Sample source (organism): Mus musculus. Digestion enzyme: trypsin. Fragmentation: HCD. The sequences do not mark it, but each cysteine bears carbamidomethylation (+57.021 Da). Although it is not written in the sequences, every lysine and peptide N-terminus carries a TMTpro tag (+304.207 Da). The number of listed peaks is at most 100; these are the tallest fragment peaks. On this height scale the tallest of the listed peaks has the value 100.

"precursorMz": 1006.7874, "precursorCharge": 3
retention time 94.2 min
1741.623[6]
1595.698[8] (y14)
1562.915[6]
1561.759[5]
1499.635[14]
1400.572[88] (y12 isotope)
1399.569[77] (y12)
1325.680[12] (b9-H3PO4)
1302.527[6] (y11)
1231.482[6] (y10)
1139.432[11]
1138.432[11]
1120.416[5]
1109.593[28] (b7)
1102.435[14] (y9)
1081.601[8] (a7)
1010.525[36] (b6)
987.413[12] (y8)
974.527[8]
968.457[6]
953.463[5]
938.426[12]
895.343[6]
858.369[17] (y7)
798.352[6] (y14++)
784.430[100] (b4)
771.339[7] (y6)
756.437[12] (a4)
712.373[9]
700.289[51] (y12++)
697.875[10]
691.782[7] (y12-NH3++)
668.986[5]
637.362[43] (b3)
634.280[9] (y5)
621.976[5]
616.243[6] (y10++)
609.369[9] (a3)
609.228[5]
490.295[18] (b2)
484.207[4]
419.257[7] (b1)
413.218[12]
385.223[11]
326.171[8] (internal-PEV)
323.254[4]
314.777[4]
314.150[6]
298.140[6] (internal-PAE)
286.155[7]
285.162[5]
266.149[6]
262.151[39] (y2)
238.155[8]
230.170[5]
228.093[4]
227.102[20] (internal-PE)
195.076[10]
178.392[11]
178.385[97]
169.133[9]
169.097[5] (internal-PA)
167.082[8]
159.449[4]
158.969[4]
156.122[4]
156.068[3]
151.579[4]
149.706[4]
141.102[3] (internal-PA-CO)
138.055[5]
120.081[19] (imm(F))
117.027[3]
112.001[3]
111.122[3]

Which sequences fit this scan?
NAFFPEVFS[+79.9663]PVPAEDESHEQDSR
Certainty: 0.99

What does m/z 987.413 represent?
The signal at m/z 987.413 is annotated y8: the last 8 residues (ESHEQDSR), charge 1+.

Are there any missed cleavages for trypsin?
There are none.